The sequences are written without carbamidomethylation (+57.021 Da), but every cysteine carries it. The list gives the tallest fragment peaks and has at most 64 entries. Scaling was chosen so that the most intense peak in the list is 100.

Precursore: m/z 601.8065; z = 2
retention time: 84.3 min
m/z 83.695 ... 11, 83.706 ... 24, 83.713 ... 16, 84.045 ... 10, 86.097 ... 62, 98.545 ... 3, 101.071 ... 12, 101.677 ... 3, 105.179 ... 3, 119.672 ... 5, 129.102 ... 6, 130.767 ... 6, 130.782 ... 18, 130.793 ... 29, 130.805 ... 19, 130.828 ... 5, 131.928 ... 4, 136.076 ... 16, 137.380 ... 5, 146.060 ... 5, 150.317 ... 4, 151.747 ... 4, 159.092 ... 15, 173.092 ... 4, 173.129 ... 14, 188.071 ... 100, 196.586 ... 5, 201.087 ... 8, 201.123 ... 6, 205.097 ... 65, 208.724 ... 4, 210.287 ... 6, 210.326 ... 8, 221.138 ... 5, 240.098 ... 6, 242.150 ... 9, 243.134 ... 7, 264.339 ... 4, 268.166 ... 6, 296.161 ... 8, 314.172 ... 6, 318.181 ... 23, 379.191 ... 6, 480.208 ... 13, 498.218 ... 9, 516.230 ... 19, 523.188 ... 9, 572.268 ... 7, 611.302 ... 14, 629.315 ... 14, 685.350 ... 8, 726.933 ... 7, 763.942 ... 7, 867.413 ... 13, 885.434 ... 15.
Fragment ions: y_1 = 205.097, L/I immonium = 86.097, y_2 = 318.181, b_5 = 516.230, b_8 = 885.434, W immonium = 159.092, b_6-H2O = 611.302, b_6 = 629.315, Q immonium = 101.071, E-H2O immonium = 84.045, b_5-H2O = 498.218, b_3-H2O = 296.161, b_2 = 201.087, b_3 = 314.172, a_2 = 173.092
Best hit: EAISDLQQLW
Assignment confidence: secure, 99%
Alternatives: -
Precursor mass error: +0.5 ppm
Intensity explained: 39%
Bonds covered: 6 of 9
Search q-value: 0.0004
From protein: Signal recognition particle subunit SRP72 (SRP72, O76094)
Protein positions: 465-474
Organism: Homo sapiens
Observed mass: 1201.598 Da
Residues the ladder does not order: E1-A2, S4-D5

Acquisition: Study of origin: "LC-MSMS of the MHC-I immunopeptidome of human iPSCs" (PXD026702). organism=Homo sapiens. The analysis was done without digesting the sample with a protease. Measured on Q Exactive HF.